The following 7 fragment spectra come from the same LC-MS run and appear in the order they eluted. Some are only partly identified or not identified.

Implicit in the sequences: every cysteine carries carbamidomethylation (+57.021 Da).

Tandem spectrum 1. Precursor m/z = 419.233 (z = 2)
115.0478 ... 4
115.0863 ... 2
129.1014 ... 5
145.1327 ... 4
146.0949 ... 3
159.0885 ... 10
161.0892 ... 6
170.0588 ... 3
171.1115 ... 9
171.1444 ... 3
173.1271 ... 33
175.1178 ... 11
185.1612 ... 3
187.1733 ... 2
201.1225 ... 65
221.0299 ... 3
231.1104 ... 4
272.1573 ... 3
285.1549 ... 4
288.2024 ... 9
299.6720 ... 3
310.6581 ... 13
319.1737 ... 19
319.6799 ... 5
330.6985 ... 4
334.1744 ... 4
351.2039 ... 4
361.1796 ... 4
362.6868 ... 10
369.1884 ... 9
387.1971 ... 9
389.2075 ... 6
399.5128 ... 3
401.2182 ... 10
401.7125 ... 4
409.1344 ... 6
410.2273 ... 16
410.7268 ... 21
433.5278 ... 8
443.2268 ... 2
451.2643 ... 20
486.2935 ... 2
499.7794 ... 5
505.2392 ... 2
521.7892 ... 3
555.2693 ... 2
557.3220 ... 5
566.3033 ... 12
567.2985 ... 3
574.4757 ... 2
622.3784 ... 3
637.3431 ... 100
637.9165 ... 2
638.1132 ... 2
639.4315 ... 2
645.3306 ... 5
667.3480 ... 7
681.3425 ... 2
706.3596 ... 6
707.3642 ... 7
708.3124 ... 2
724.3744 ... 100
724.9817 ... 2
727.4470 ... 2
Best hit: LGTFPFR
Confidence: 35%
Identified fragments:
115.0478 ... 4 n/a
115.0863 ... 2 n/a
129.1014 ... 5 n/a
145.1327 ... 4 n/a
146.0949 ... 3 n/a
159.0885 ... 10 n/a
161.0892 ... 6 n/a
170.0588 ... 3 n/a
171.1115 ... 9 b2
171.1444 ... 3 n/a
173.1271 ... 33 n/a
175.1178 ... 11 y1
185.1612 ... 3 n/a
187.1733 ... 2 n/a
201.1225 ... 65 n/a
221.0299 ... 3 n/a
231.1104 ... 4 n/a
272.1573 ... 3 b3
285.1549 ... 4 n/a
288.2024 ... 9 n/a
299.6720 ... 3 n/a
310.6581 ... 13 n/a
319.1737 ... 19 n/a
319.6799 ... 5 n/a
330.6985 ... 4 n/a
334.1744 ... 4 y5 2+
351.2039 ... 4 n/a
361.1796 ... 4 n/a
362.6868 ... 10 y6 2+
369.1884 ... 9 n/a
387.1971 ... 9 n/a
389.2075 ... 6 n/a
399.5128 ... 3 n/a
401.2182 ... 10 b4-H2O
401.7125 ... 4 n/a
409.1344 ... 6 n/a
410.2273 ... 16 p-H2O 2+
410.7268 ... 21 n/a
433.5278 ... 8 n/a
443.2268 ... 2 n/a
451.2643 ... 20 n/a
486.2935 ... 2 n/a
499.7794 ... 5 n/a
505.2392 ... 2 n/a
521.7892 ... 3 n/a
555.2693 ... 2 n/a
557.3220 ... 5 n/a
566.3033 ... 12 y4
567.2985 ... 3 n/a
574.4757 ... 2 n/a
622.3784 ... 3 n/a
637.3431 ... 100 n/a
637.9165 ... 2 n/a
638.1132 ... 2 n/a
639.4315 ... 2 n/a
645.3306 ... 5 b6-H2O
667.3480 ... 7 y5
681.3425 ... 2 n/a
706.3596 ... 6 y6-H2O
707.3642 ... 7 n/a
708.3124 ... 2 n/a
724.3744 ... 100 y6
724.9817 ... 2 n/a
727.4470 ... 2 n/a

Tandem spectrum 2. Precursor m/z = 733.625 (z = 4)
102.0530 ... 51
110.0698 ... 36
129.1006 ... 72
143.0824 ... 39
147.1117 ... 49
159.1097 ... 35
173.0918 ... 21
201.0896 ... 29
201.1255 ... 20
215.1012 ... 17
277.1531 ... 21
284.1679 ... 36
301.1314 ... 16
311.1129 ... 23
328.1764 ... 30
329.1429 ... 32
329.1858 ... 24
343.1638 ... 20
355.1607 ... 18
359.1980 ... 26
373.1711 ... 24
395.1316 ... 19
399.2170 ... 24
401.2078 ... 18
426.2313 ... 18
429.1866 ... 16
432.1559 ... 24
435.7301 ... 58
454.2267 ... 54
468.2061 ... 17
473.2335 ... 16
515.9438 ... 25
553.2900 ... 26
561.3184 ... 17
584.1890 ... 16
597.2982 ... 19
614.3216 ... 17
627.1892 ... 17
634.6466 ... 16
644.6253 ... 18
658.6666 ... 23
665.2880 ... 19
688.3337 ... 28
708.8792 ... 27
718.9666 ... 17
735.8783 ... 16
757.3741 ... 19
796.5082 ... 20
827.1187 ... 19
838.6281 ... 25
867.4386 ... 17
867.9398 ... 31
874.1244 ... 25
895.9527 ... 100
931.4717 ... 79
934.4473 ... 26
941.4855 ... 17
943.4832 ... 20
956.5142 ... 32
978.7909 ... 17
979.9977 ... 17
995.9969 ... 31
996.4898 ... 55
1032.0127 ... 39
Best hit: EGSVVVDLAAEAGGNFETTKPGELYIHK
Confidence: 90%
Elemental formula: C130H203N33O44; Taxon: Homo sapiens; Stretches of unproven order: E1-V4, V5-A10, G14-K20, P21-I26
Identified fragments:
102.0530 ... 51 a1
110.0698 ... 36 imm(H)
129.1006 ... 72 y1-H2O
143.0824 ... 39 n/a
147.1117 ... 49 y1
159.1097 ... 35 n/a
173.0918 ... 21 n/a
201.0896 ... 29 n/a
201.1255 ... 20 n/a
215.1012 ... 17 n/a
277.1531 ... 21 n/a
284.1679 ... 36 y2
301.1314 ... 16 n/a
311.1129 ... 23 n/a
328.1764 ... 30 n/a
329.1429 ... 32 int(AEAG)
329.1858 ... 24 n/a
343.1638 ... 20 n/a
355.1607 ... 18 b4-H2O
359.1980 ... 26 n/a
373.1711 ... 24 b4
395.1316 ... 19 n/a
399.2170 ... 24 n/a
401.2078 ... 18 n/a
426.2313 ... 18 n/a
429.1866 ... 16 n/a
432.1559 ... 24 n/a
435.7301 ... 58 n/a
454.2267 ... 54 b5-H2O
468.2061 ... 17 n/a
473.2335 ... 16 n/a
515.9438 ... 25 n/a
553.2900 ... 26 b6-H2O
561.3184 ... 17 n/a
584.1890 ... 16 n/a
597.2982 ... 19 n/a
614.3216 ... 17 n/a
627.1892 ... 17 n/a
634.6466 ... 16 n/a
644.6253 ... 18 n/a
658.6666 ... 23 n/a
665.2880 ... 19 n/a
688.3337 ... 28 n/a
708.8792 ... 27 n/a
718.9666 ... 17 n/a
735.8783 ... 16 n/a
757.3741 ... 19 n/a
796.5082 ... 20 n/a
827.1187 ... 19 n/a
838.6281 ... 25 n/a
867.4386 ... 17 y15 2+
867.9398 ... 31 y15 2+ M+1
874.1244 ... 25 n/a
895.9527 ... 100 y16 2+
931.4717 ... 79 y17 2+
934.4473 ... 26 n/a
941.4855 ... 17 b10
943.4832 ... 20 n/a
956.5142 ... 32 y8
978.7909 ... 17 n/a
979.9977 ... 17 n/a
995.9969 ... 31 y18 2+
996.4898 ... 55 y18 2+ M+1
1032.0127 ... 39 n/a

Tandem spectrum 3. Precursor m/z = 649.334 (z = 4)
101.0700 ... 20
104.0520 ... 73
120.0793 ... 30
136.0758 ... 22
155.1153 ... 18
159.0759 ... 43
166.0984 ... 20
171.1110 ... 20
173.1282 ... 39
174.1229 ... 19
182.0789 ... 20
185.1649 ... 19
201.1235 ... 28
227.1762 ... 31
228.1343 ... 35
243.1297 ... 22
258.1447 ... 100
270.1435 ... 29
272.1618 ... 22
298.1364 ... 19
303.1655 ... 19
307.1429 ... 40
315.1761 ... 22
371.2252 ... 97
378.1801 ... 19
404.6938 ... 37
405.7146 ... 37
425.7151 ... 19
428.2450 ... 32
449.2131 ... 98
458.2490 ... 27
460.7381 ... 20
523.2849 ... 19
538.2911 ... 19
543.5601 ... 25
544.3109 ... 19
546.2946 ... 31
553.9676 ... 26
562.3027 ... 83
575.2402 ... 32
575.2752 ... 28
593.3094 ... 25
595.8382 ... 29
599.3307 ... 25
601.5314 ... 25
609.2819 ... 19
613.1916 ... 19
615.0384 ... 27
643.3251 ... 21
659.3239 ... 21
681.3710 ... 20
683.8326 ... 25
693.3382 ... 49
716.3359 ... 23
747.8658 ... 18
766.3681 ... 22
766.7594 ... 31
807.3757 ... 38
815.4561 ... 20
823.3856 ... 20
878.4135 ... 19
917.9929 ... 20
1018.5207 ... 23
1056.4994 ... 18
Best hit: SAVLISSKPGCFIAGADINMLAACK
Confidence: 90%
Elemental formula: C112H188N30O34S3; Taxon: Homo sapiens; Stretches of unproven order: S1-A2, I5-C11, F12-D17, C24-K25
Identified fragments:
101.0700 ... 20 n/a
104.0520 ... 73 imm(M)
120.0793 ... 30 imm(F)
136.0758 ... 22 n/a
155.1153 ... 18 n/a
159.0759 ... 43 b2
166.0984 ... 20 n/a
171.1110 ... 20 n/a
173.1282 ... 39 n/a
174.1229 ... 19 n/a
182.0789 ... 20 n/a
185.1649 ... 19 n/a
201.1235 ... 28 n/a
227.1762 ... 31 n/a
228.1343 ... 35 n/a
243.1297 ... 22 n/a
258.1447 ... 100 b3
270.1435 ... 29 n/a
272.1618 ... 22 n/a
298.1364 ... 19 n/a
303.1655 ... 19 int(SSK)
307.1429 ... 40 y2
315.1761 ... 22 n/a
371.2252 ... 97 b4
378.1801 ... 19 y3
404.6938 ... 37 n/a
405.7146 ... 37 n/a
425.7151 ... 19 n/a
428.2450 ... 32 n/a
449.2131 ... 98 y4
458.2490 ... 27 n/a
460.7381 ... 20 y8 2+
523.2849 ... 19 n/a
538.2911 ... 19 n/a
543.5601 ... 25 n/a
544.3109 ... 19 n/a
546.2946 ... 31 n/a
553.9676 ... 26 n/a
562.3027 ... 83 y5
575.2402 ... 32 n/a
575.2752 ... 28 n/a
593.3094 ... 25 n/a
595.8382 ... 29 n/a
599.3307 ... 25 n/a
601.5314 ... 25 n/a
609.2819 ... 19 y12-NH3 2+
613.1916 ... 19 n/a
615.0384 ... 27 n/a
643.3251 ... 21 n/a
659.3239 ... 21 n/a
681.3710 ... 20 n/a
683.8326 ... 25 n/a
693.3382 ... 49 y6
716.3359 ... 23 n/a
747.8658 ... 18 y14 2+
766.3681 ... 22 n/a
766.7594 ... 31 n/a
807.3757 ... 38 y7
815.4561 ... 20 n/a
823.3856 ... 20 n/a
878.4135 ... 19 n/a
917.9929 ... 20 n/a
1018.5207 ... 23 n/a
1056.4994 ... 18 n/a

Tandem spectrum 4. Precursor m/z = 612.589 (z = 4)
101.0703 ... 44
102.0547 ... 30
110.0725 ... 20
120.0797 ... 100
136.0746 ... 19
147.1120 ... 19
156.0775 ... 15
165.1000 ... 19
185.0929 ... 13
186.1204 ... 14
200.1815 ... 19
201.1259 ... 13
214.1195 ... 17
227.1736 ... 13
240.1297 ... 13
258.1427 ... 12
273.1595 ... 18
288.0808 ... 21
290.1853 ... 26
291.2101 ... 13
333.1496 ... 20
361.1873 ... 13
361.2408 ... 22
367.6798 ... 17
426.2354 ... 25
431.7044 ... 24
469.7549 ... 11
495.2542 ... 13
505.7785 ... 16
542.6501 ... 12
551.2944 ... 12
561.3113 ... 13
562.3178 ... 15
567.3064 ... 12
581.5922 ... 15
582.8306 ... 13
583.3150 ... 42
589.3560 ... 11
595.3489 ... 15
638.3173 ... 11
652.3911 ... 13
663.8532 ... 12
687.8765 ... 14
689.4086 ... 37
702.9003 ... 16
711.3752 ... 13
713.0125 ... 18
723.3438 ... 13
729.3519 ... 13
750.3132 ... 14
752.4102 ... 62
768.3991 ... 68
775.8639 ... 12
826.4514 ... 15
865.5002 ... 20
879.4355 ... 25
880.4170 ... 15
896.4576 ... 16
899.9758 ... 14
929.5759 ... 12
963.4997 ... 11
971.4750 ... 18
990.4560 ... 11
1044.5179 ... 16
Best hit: LIKEPAPDSGLLGLFQGQNSLLH
Confidence: 90%
Elemental formula: C111H179N29O33; Taxon: Homo sapiens; Stretches of unproven order: K3-A6, P7-L11, L12-L14, N19-L22
Identified fragments:
101.0703 ... 44 imm(Q)
102.0547 ... 30 imm(E)
110.0725 ... 20 imm(H)
120.0797 ... 100 imm(F)
136.0746 ... 19 n/a
147.1120 ... 19 n/a
156.0775 ... 15 y1
165.1000 ... 19 n/a
185.0929 ... 13 n/a
186.1204 ... 14 n/a
200.1815 ... 19 n/a
201.1259 ... 13 n/a
214.1195 ... 17 n/a
227.1736 ... 13 b2
240.1297 ... 13 n/a
258.1427 ... 12 int(SGL)
273.1595 ... 18 n/a
288.0808 ... 21 n/a
290.1853 ... 26 n/a
291.2101 ... 13 n/a
333.1496 ... 20 n/a
361.1873 ... 13 n/a
361.2408 ... 22 n/a
367.6798 ... 17 n/a
426.2354 ... 25 int(KEPA)
431.7044 ... 24 n/a
469.7549 ... 11 n/a
495.2542 ... 13 n/a
505.7785 ... 16 n/a
542.6501 ... 12 n/a
551.2944 ... 12 n/a
561.3113 ... 13 b11 2+
562.3178 ... 15 n/a
567.3064 ... 12 n/a
581.5922 ... 15 n/a
582.8306 ... 13 n/a
583.3150 ... 42 y5
589.3560 ... 11 n/a
595.3489 ... 15 n/a
638.3173 ... 11 n/a
652.3911 ... 13 b6
663.8532 ... 12 y12 2+
687.8765 ... 14 n/a
689.4086 ... 37 n/a
702.9003 ... 16 b14 2+
711.3752 ... 13 y6
713.0125 ... 18 n/a
723.3438 ... 13 n/a
729.3519 ... 13 n/a
750.3132 ... 14 n/a
752.4102 ... 62 n/a
768.3991 ... 68 y7
775.8639 ... 12 n/a
826.4514 ... 15 n/a
865.5002 ... 20 n/a
879.4355 ... 25 y8-NH3
880.4170 ... 15 n/a
896.4576 ... 16 y8
899.9758 ... 14 n/a
929.5759 ... 12 n/a
963.4997 ... 11 n/a
971.4750 ... 18 n/a
990.4560 ... 11 n/a
1044.5179 ... 16 n/a
Another precursor seems to contribute: FGIEPNAELIYEVTLK, charge 3, m/z 612.66; its peaks: y1 147.1120, y3 361.2408, y5 589.3560, b7 729.3519, y6 752.4102, y7 865.5002, b9 971.4750

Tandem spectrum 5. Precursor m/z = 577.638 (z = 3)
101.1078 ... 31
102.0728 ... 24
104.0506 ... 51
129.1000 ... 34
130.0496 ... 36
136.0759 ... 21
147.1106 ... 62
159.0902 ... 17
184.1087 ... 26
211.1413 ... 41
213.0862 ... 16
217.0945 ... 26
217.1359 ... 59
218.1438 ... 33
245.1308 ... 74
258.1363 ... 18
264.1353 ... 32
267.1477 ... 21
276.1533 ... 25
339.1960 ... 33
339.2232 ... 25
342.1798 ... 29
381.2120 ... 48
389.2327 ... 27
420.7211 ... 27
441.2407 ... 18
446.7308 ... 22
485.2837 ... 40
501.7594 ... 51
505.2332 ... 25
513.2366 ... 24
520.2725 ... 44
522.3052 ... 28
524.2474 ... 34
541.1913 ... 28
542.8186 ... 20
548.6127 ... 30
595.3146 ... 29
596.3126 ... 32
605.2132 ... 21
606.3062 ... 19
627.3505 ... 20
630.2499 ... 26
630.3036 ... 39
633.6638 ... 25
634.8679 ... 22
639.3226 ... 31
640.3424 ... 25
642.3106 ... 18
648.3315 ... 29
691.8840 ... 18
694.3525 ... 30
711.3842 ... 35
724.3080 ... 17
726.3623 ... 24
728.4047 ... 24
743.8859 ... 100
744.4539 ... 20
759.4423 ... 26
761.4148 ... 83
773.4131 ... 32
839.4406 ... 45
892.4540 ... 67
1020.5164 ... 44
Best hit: MLPLQGAQMLQMLEK
Confidence: 99%
Elemental formula: C75H131N19O21S3; Taxon: Homo sapiens; Stretches of unproven order: M1-L2, L4-G6
Identified fragments:
101.1078 ... 31 imm(K)
102.0728 ... 24 n/a
104.0506 ... 51 imm(M)
129.1000 ... 34 y1-H2O
130.0496 ... 36 n/a
136.0759 ... 21 n/a
147.1106 ... 62 y1
159.0902 ... 17 n/a
184.1087 ... 26 n/a
211.1413 ... 41 int(LP)
213.0862 ... 16 n/a
217.0945 ... 26 n/a
217.1359 ... 59 a2
218.1438 ... 33 n/a
245.1308 ... 74 b2
258.1363 ... 18 n/a
264.1353 ... 32 n/a
267.1477 ... 21 n/a
276.1533 ... 25 y2
339.1960 ... 33 n/a
339.2232 ... 25 n/a
342.1798 ... 29 b3
381.2120 ... 48 y6 2+
389.2327 ... 27 y3
420.7211 ... 27 n/a
441.2407 ... 18 n/a
446.7308 ... 22 y7 2+
485.2837 ... 40 n/a
501.7594 ... 51 y8-H2O 2+
505.2332 ... 25 n/a
513.2366 ... 24 n/a
520.2725 ... 44 y4
522.3052 ... 28 n/a
524.2474 ... 34 n/a
541.1913 ... 28 n/a
542.8186 ... 20 n/a
548.6127 ... 30 n/a
595.3146 ... 29 int(PLQGAQ)
596.3126 ... 32 n/a
605.2132 ... 21 n/a
606.3062 ... 19 n/a
627.3505 ... 20 n/a
630.2499 ... 26 n/a
630.3036 ... 39 y11-NH3 2+
633.6638 ... 25 n/a
634.8679 ... 22 n/a
639.3226 ... 31 n/a
640.3424 ... 25 b6
642.3106 ... 18 n/a
648.3315 ... 29 y5
691.8840 ... 18 n/a
694.3525 ... 30 b7-NH3
711.3842 ... 35 b7
724.3080 ... 17 n/a
726.3623 ... 24 n/a
728.4047 ... 24 n/a
743.8859 ... 100 y13 2+
744.4539 ... 20 n/a
759.4423 ... 26 n/a
761.4148 ... 83 y6
773.4131 ... 32 n/a
839.4406 ... 45 b8
892.4540 ... 67 y7
1020.5164 ... 44 y8

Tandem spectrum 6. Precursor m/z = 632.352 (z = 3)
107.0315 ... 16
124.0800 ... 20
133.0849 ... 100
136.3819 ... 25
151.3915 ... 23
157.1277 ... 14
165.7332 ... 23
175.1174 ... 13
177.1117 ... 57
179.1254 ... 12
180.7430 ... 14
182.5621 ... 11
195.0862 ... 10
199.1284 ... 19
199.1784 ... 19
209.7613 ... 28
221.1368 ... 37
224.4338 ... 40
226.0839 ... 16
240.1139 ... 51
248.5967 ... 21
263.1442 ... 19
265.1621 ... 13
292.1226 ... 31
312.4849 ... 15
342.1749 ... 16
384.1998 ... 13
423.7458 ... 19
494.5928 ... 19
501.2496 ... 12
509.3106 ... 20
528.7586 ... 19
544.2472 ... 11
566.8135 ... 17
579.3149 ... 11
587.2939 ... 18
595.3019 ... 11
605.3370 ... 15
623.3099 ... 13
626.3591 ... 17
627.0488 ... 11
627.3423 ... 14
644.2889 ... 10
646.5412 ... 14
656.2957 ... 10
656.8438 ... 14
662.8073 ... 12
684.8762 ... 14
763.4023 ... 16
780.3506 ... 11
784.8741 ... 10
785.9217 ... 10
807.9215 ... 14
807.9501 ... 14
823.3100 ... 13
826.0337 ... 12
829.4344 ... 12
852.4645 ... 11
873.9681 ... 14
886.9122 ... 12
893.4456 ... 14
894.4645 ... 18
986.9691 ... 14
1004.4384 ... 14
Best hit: unknown

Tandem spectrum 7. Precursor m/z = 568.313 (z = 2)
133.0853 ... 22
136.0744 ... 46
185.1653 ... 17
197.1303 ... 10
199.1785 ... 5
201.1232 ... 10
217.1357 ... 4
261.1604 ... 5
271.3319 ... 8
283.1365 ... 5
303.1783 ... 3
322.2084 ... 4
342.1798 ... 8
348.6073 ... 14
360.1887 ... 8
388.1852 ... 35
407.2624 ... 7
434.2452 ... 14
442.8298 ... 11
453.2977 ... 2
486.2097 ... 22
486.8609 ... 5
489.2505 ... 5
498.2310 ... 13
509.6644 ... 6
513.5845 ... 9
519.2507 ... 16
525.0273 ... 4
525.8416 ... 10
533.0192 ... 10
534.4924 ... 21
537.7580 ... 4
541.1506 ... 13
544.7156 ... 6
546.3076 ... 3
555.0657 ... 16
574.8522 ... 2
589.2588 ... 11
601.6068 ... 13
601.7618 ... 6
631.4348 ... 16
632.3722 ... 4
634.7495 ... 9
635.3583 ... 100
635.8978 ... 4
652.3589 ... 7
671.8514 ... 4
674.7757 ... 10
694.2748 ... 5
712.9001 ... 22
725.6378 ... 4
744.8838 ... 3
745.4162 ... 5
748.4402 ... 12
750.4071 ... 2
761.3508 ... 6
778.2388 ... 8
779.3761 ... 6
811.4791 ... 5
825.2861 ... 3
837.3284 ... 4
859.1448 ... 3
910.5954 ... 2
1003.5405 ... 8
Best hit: (-17.03)-QLYLPMLFK
Confidence: 85%
Elemental formula: C57H86N10O12S; Taxon: Homo sapiens; Stretches of unproven order: Q1-Y3, P5-M6, L7-K9
Identified fragments:
133.0853 ... 22 n/a
136.0744 ... 46 imm(Y)
185.1653 ... 17 n/a
197.1303 ... 10 a2
199.1785 ... 5 n/a
201.1232 ... 10 n/a
217.1357 ... 4 n/a
261.1604 ... 5 n/a
271.3319 ... 8 n/a
283.1365 ... 5 n/a
303.1783 ... 3 n/a
322.2084 ... 4 n/a
342.1798 ... 8 n/a
348.6073 ... 14 n/a
360.1887 ... 8 a3
388.1852 ... 35 b3
407.2624 ... 7 y3
434.2452 ... 14 n/a
442.8298 ... 11 n/a
453.2977 ... 2 n/a
486.2097 ... 22 n/a
486.8609 ... 5 n/a
489.2505 ... 5 int(PMLF)
498.2310 ... 13 n/a
509.6644 ... 6 n/a
513.5845 ... 9 n/a
519.2507 ... 16 n/a
525.0273 ... 4 n/a
525.8416 ... 10 n/a
533.0192 ... 10 n/a
534.4924 ... 21 n/a
537.7580 ... 4 n/a
541.1506 ... 13 n/a
544.7156 ... 6 n/a
546.3076 ... 3 n/a
555.0657 ... 16 n/a
574.8522 ... 2 n/a
589.2588 ... 11 n/a
601.6068 ... 13 n/a
601.7618 ... 6 n/a
631.4348 ... 16 n/a
632.3722 ... 4 n/a
634.7495 ... 9 n/a
635.3583 ... 100 y5
635.8978 ... 4 n/a
652.3589 ... 7 n/a
671.8514 ... 4 n/a
674.7757 ... 10 n/a
694.2748 ... 5 n/a
712.9001 ... 22 n/a
725.6378 ... 4 n/a
744.8838 ... 3 n/a
745.4162 ... 5 n/a
748.4402 ... 12 y6
750.4071 ... 2 n/a
761.3508 ... 6 n/a
778.2388 ... 8 n/a
779.3761 ... 6 n/a
811.4791 ... 5 n/a
825.2861 ... 3 n/a
837.3284 ... 4 n/a
859.1448 ... 3 n/a
910.5954 ... 2 n/a
1003.5405 ... 8 n/a

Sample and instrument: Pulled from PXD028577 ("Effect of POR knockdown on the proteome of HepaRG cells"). Sample from Homo sapiens. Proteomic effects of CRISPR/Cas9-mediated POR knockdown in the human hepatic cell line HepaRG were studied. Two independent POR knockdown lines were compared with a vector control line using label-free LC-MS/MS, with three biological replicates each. Sample details: strain: HepaRG; material: differentiated HepaRG cells; genotype: vector control. Protease: trypsin. Instrument | 6550 iFunnel Q-TOF LC/MS.